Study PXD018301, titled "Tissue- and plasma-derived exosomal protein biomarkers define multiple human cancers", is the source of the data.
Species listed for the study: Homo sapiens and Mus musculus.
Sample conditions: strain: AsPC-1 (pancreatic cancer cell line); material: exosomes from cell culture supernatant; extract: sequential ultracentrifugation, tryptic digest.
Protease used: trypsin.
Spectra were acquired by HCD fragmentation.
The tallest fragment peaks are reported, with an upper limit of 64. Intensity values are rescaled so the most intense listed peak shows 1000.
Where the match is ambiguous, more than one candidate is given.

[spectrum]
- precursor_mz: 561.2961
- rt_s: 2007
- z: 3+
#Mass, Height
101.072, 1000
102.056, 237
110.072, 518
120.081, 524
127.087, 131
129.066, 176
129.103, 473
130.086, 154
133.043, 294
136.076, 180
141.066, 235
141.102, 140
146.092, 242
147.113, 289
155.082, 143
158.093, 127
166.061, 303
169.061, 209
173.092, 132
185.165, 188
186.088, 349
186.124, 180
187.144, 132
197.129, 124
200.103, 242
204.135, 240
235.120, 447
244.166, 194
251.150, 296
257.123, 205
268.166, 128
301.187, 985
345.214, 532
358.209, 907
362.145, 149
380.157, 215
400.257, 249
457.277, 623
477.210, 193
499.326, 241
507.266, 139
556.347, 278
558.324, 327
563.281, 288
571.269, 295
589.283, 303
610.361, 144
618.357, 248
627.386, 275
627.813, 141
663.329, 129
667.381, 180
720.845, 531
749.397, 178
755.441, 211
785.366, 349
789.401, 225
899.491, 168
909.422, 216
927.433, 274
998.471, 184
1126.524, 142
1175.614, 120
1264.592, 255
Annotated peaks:
101.072	a1
102.056	imm(E)
110.072	imm(H)
120.081	imm(F)
129.066	b1
129.103	y1-H2O
130.086	y1-NH3
147.113	y1
244.166	y2
257.123	b2
301.187	y3
400.257	y4
499.326	y5
507.266	b4
610.361	y6-NH3
627.386	y6
755.441	y8
899.491	y10
909.422	b8-H2O
927.433	b8
1175.614	y12
1264.592	b12-H2O
Assignment: (cam)-AQIHFEGSGAQVVGPK (prob. 45%) or AQIH(cam)FEGSGAQVVGPK (prob. 40%) or none of these (prob. 15%)
Precursor neutral mass: 1680.866 Da